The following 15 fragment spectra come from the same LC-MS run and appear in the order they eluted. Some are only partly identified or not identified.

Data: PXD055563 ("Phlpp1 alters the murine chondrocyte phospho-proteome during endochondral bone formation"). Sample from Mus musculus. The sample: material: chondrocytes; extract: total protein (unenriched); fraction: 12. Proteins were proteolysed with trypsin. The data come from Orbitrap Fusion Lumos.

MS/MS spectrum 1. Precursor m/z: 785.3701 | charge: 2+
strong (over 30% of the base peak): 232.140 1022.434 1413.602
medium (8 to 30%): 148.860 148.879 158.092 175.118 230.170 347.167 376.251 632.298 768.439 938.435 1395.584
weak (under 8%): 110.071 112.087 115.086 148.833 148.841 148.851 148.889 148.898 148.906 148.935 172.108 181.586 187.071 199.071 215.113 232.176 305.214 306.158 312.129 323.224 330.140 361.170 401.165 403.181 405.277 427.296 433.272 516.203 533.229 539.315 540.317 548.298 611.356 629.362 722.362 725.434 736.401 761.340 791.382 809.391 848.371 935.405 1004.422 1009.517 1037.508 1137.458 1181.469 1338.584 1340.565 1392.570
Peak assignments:
- 175.118: y1
- 232.140: y2
- 347.167: y3
- 533.229: y5
- 632.298: y6
- 761.340: y7
- 848.371: y8
- 935.405: y9
- 1022.434: y10
- 1137.458: y11
- 433.272: b1
- 548.298: b2
- 722.362: b4
- 809.391: b5
- 938.435: b6
- 1037.508: b7
- 1338.584: b10
- 158.092: y1-NH3
- 215.113: y2-NH3
- 330.140: y3-NH3
- 516.203: y5-NH3
- 1004.422: y10-H2O
- 791.382: b5-H2O
- 405.277: a1
- 187.071: internal GE
- 401.165: internal VGEN(deam)
- 403.181: internal SSEV
- 112.087: imm R-NH3
- 305.214: tag ion
Ranked matches:
- (tmtpro)-QDSSSEVGEN(deam)GR: very strong
Explained intensity: 48%
Organism: Mus musculus
Order not fixed by the main ion series: G8-E9

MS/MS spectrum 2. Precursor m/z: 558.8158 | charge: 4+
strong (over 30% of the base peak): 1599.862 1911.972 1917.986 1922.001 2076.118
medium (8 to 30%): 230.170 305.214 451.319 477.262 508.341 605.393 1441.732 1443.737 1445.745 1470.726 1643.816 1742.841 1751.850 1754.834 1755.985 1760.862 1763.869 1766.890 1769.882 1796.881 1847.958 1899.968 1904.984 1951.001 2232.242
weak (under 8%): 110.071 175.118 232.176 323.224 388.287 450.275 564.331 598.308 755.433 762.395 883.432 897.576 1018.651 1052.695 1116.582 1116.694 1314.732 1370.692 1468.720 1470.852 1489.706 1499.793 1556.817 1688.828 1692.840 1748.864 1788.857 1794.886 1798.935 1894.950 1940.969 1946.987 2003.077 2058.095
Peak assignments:
- 451.319: y1
- 508.341: y2
- 605.393: y3
- 1470.852: y9
- 1755.985: y12
- 477.262: b2
- 762.395: b5
- 1499.793: b9
- 1556.817: b10
- 2232.242: prec
- 305.214: tag ion
Ranked matches:
- (tmtpro)-GDVGEK(tmtpro)GPEGAPGK(tmtpro) with a sodium ion in place of a proton (+21.982 Da) (unlocalised): weak

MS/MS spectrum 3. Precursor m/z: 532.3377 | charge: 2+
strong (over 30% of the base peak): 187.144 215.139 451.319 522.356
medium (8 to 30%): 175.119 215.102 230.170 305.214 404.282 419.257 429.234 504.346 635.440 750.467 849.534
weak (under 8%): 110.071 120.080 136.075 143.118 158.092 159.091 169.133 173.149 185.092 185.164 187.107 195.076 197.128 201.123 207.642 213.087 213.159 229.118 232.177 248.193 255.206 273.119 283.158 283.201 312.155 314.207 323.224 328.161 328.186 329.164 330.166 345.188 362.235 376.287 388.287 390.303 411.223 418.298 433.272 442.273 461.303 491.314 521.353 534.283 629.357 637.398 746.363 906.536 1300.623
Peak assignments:
- 451.319: y1
- 522.356: y2
- 635.440: y3
- 750.467: y4
- 849.534: y5
- 215.139: b2
- 314.207: b3
- 429.234: b4
- 504.346: y2-H2O
- 197.128: b2-H2O
- 411.223: b4-H2O
- 187.144: a2
- 185.164: internal LV-CO
- 187.107: internal VD-CO
- 201.123: internal DI-CO
- 213.159: internal LV
- 215.102: internal VD
- 229.118: internal DI
- 328.186: internal LVD
- 305.214: tag ion
Ranked matches:
- TLVDIAK(tmtpro): strong
Explained intensity: 71%
Order not fixed by the main ion series: T1-L2

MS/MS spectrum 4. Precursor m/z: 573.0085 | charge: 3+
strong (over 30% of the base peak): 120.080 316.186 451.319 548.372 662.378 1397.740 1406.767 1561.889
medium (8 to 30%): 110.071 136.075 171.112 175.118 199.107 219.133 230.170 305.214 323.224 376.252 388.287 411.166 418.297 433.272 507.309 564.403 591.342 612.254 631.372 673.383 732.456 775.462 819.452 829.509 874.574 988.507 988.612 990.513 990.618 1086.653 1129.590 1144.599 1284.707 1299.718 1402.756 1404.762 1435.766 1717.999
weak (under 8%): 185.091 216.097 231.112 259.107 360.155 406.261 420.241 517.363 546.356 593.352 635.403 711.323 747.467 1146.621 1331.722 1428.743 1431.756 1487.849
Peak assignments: none made
Ranked matches: no confident match

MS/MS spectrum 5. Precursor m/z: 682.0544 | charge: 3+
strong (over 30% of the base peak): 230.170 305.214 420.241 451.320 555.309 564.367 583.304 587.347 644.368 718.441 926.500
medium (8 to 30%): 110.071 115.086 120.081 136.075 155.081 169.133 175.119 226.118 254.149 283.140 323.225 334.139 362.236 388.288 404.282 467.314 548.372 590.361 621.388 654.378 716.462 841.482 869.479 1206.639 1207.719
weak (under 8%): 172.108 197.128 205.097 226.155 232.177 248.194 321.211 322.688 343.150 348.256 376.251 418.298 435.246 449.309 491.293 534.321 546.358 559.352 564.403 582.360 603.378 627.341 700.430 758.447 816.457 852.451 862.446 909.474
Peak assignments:
- 451.320: y1
- 564.367: y2
- 621.388: y3
- 718.441: y4
- 362.236: b1
- 587.347: b3
- 644.368: b4
- 869.479: b6
- 926.500: b7
- 546.358: y2-H2O
- 603.378: y3-H2O
- 700.430: y4-H2O
- 627.341: b4-NH3
- 852.451: b6-NH3
- 909.474: b7-NH3
- 559.352: a3
- 841.482: a6
- 254.149: internal GPV
- 283.140: internal PQG
- 120.081: imm F
- 305.214: tag ion
Ranked matches:
- (tmtpro)-GPQGPQGPVGFPGP(ox)K(tmtpro): moderate

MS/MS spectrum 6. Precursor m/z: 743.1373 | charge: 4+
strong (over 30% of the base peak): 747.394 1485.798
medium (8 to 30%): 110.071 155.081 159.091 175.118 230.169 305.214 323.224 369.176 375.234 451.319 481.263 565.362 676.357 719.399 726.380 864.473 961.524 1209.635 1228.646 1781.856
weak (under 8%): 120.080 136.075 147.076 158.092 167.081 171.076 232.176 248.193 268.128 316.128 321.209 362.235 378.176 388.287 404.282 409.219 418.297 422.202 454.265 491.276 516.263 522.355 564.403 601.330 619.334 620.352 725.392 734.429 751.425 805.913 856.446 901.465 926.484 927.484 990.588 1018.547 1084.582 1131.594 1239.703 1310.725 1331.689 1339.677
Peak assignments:
- 451.319: y1
- 565.362: y3
- 751.425: y5
- 864.473: y6
- 961.524: y7
- 481.263: y7++
- 1018.547: y8
- 1131.594: y9
- 1228.646: y10
- 362.235: b1
- 491.276: b2
- 619.334: b3
- 676.357: b4
- 747.394: b5
- 901.465: b7
- 601.330: b3-H2O
- 719.399: a5
- 268.128: internal GPP(ox)
- 422.202: internal PGPP(ox)G
- 120.080: imm F
- 305.214: tag ion
Ranked matches:
- (tmtpro)-GEQGAPGPSGFQGLPGPP(ox)GPP(ox)GEGGK(tmtpro): moderate

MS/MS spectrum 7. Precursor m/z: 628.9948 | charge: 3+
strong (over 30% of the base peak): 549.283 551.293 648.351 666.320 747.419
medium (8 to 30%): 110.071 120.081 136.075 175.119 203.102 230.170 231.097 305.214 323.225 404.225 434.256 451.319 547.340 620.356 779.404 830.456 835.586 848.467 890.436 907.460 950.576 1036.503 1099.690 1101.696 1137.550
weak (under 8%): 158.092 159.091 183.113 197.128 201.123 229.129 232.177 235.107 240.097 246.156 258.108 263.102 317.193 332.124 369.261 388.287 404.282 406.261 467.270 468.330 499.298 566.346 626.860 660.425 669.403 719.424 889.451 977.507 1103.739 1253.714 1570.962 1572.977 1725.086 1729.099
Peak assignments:
- 175.119: y1
- 246.156: y2
- 317.193: y3
- 404.225: y4
- 551.293: y5
- 666.320: y6
- 779.404: y7
- 907.460: y8
- 1036.503: y9
- 1137.550: y10
- 434.256: b1
- 549.283: b2
- 648.351: b3
- 747.419: b4
- 848.467: b5
- 977.507: b6
- 158.092: y1-NH3
- 229.129: y2-NH3
- 889.451: y8-H2O
- 890.436: y8-NH3
- 830.456: b5-H2O
- 406.261: a1
- 620.356: a3
- 719.424: a4
- 183.113: internal VT-H2O
- 201.123: internal VT
- 203.102: internal TE-CO
- 231.097: internal TE
- 235.107: internal FS
- 240.097: internal EQ-H2O
- 258.108: internal EQ
- 263.102: internal DF
- 120.081: imm F
- 305.214: tag ion
Ranked matches:
- (tmtpro)-EDVVTEQIDFSAAR as its M+1 isotope: very strong
Explained intensity: 70%
Organism: Mus musculus
Order not fixed by the main ion series: none

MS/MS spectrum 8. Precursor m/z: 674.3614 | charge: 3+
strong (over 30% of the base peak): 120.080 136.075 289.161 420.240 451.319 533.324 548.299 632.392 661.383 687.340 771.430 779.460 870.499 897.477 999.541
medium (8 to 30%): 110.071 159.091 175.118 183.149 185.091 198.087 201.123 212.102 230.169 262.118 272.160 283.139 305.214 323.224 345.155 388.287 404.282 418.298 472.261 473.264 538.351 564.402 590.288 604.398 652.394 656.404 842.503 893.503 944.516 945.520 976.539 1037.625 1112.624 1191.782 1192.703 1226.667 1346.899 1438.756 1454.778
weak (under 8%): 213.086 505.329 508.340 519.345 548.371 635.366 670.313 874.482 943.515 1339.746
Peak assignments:
- 175.118: y1
- 289.161: y2
- 590.288: y5
- 687.340: y6
- 897.477: y8
- 420.240: b1
- 533.324: b2
- 632.392: b3
- 779.460: b4
- 893.503: b5
- 670.313: y6-NH3
- 976.539: b6-H2O
- 505.329: a2
- 604.398: a3
- 120.080: imm F
- 305.214: tag ion
Ranked matches:
- (tmtpro)-DLVFNTEPLPSVDNR as its M+1 isotope: very strong
Explained intensity: 36%
Organism: Mus musculus
Order not fixed by the main ion series: T6-E7, P8-L9, S11-D13

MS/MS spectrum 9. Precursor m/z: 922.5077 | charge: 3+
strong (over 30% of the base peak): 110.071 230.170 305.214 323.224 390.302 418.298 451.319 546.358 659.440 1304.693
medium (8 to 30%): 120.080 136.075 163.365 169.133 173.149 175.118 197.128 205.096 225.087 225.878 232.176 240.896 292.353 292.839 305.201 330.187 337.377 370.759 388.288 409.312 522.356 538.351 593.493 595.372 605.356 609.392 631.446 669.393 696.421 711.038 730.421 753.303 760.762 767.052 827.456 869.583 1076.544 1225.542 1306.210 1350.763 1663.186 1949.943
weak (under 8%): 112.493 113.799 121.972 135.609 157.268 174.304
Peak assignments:
- 451.319: y1
- 538.351: y2
- 595.372: y3
- 696.421: y4
- 827.456: y5
- 418.298: b1
- 546.358: b2
- 659.440: b3
- 390.302: a1
- 631.446: a3
- 305.214: tag ion
Ranked matches:
- (tmtpro)-LQIPEEEREPVEAIMTGSK(tmtpro) as its M+1 isotope: strong
Explained intensity: 40%
Organism: Mus musculus
Order not fixed by the main ion series: P4-I14

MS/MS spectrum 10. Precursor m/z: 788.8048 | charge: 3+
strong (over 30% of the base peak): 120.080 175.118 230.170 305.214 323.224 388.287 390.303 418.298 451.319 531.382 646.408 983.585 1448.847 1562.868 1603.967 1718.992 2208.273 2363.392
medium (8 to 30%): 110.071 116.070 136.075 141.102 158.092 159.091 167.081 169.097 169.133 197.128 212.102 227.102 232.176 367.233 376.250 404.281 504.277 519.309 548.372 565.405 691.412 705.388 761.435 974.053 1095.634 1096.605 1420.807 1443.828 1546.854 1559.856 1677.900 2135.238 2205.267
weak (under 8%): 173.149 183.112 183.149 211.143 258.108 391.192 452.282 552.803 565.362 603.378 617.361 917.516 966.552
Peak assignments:
- 175.118: y1
- 391.192: y3
- 504.277: y4
- 617.361: y5
- 983.585: y9
- 1603.967: y12
- 1718.992: y13
- 917.516: y14++
- 974.053: y15++
- 418.298: b1
- 531.382: b2
- 646.408: b3
- 761.435: b4
- 691.412: b7++
- 158.092: y1-NH3
- 966.552: y9-NH3
- 390.303: a1
- 367.233: internal PVGL
- 305.214: tag ion
Ranked matches:
- (tmtpro)-LLN(deam)DTSK(tmtpro)PVGLLLSER: very strong
Explained intensity: 40%
Organism: Mus musculus
Order not fixed by the main ion series: T5-K7, P8-L11, S14-E15

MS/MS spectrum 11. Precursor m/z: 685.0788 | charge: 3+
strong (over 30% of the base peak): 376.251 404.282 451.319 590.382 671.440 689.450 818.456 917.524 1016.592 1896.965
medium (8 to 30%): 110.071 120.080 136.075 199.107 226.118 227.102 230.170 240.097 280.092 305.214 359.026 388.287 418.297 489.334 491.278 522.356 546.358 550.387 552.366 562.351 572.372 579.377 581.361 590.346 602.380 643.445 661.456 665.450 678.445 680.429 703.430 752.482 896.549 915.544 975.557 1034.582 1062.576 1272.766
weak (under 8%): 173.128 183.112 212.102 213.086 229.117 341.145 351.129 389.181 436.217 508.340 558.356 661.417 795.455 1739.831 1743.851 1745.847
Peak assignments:
- 451.319: y1
- 579.377: y2
- 678.445: y3
- 376.251: b1
- 491.278: b2
- 590.346: b3
- 703.430: b4
- 818.456: b5
- 917.524: b6
- 1016.592: b7
- 661.417: y3-NH3
- 562.351: a3
- 305.214: tag ion
Ranked matches:
- (tmtpro)-ADVLDVVVASTVQK(tmtpro) as its M+1 isotope: very strong
Explained intensity: 33%
Organism: Mus musculus
Order not fixed by the main ion series: V8-T11

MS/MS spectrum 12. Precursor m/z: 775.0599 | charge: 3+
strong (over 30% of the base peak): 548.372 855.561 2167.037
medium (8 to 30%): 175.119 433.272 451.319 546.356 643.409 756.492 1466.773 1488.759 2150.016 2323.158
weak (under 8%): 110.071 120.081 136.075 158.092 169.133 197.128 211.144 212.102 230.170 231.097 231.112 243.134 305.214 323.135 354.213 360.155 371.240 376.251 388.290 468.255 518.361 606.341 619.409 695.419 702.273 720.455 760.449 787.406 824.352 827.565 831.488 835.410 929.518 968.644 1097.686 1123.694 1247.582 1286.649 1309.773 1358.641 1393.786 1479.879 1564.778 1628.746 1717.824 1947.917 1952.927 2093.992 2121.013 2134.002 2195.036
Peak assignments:
- 175.119: y1
- 371.240: y3
- 695.419: y6
- 929.518: y8
- 1466.773: y12
- 1717.824: y14
- 1947.917: y16
- 376.251: b1
- 606.341: b3
- 1247.582: b8
- 1628.746: b11
- 1952.927: b14
- 158.092: y1-NH3
- 354.213: y3-NH3
- 468.255: y4-NH3
- 2323.158: prec
- 120.081: imm F
- 136.075: imm Y
- 305.214: tag ion
Ranked matches:
- (tmtpro)-ATENDIYNFFSPLNPVR + a sodium ion in place of a proton (+21.982 Da) (site open): weak

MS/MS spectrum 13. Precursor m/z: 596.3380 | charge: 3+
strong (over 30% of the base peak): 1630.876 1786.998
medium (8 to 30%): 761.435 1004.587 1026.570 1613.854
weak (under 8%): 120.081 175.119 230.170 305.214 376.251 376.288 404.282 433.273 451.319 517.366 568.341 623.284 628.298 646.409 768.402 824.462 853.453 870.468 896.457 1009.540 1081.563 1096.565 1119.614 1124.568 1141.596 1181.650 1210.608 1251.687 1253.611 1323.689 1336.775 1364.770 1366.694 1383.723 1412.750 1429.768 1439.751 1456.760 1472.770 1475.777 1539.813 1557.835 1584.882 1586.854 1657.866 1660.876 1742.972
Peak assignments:
- 175.119: y1
- 1004.587: y8
- 1141.596: y9
- 1383.723: y11
- 404.282: b1
- 517.366: b2
- 646.409: b3
- 1251.687: b8
- 1364.770: b9
- 1124.568: y9-NH3
- 1253.611: y10-NH3
- 1366.694: y11-NH3
- 376.288: a1
- 1336.775: a9
- 1786.998: prec
- 120.081: imm F
- 305.214: tag ion
Ranked matches:
- (tmtpro)-VLEDIQLNLFTR, carrying a sodium ion in place of a proton (+21.982 Da) at an undetermined site: strong
Organism: Mus musculus

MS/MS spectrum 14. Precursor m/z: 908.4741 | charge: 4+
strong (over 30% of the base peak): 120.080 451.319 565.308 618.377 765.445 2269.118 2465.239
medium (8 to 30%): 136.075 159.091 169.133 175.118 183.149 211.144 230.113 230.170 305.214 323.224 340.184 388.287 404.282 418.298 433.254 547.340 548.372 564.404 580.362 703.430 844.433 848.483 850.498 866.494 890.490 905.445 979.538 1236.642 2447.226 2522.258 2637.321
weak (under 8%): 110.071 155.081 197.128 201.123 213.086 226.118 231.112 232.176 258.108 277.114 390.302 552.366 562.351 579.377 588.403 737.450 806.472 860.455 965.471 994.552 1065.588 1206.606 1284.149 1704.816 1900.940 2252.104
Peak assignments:
- 175.118: y1
- 565.308: y4
- 905.445: y7
- 1206.606: y10
- 2269.118: y19
- 2465.239: y21
- 2637.321: y23
- 418.298: b1
- 547.340: b2
- 618.377: b3
- 765.445: b4
- 866.494: b5
- 994.552: b6
- 1065.588: b7
- 2252.104: y19-NH3
- 2447.226: y21-H2O
- 848.483: b5-H2O
- 390.302: a1
- 737.450: a4
- 169.133: internal PV-CO
- 183.149: internal PL-CO
- 197.128: internal PV
- 201.123: internal SL
- 211.144: internal PL
- 226.118: internal PQ
- 230.113: internal TQ
- 120.080: imm F
- 136.075: imm Y
- 305.214: tag ion
Ranked matches:
- (tmtpro)-LEAFTQATPVPLEFVQQAQSLTPQDYNLR with a sodium ion in place of a proton (+21.982 Da) (unlocalised): weak

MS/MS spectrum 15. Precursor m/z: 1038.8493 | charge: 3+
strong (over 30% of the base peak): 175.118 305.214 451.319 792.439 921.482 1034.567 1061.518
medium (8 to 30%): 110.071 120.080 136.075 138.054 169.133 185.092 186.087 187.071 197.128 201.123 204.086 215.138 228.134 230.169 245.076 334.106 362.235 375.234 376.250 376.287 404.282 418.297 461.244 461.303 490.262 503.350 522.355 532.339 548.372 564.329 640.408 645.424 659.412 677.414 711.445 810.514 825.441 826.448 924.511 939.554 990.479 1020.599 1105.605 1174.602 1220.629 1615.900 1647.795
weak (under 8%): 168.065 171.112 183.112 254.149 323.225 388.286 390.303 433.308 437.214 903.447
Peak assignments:
- 175.118: y1
- 375.234: y3
- 490.262: y4
- 903.447: y8
- 990.479: y9
- 1061.518: y10
- 1174.602: y11
- 1647.795: y15
- 376.250: b1
- 564.329: b3
- 677.414: b4
- 792.439: b5
- 921.482: b6
- 1034.567: b7
- 1105.605: b8
- 1220.629: b9
- 183.112: internal SI-H2O
- 186.087: internal GQ
- 187.071: internal AD
- 197.128: internal TL-H2O
- 201.123: internal SI
- 215.138: internal TL
- 245.076: internal DE
- 334.106: internal ADM(ox)
- 305.214: tag ion
Ranked matches:
- (tmtpro)-ASTLDEIADM(ox)VLDNMIASGQLDDSIR as its M+1 isotope: strong
- (tmtpro)-ASTLDEIADMVLDNM(ox)IASGQLDDSIR as its M+1 isotope: very weak
Localization is not certain.
Explained intensity: 49%
Organism: Mus musculus
Order not fixed by the main ion series: S2-T3, M10-V11, L12-M15, G19-D22, S24-I25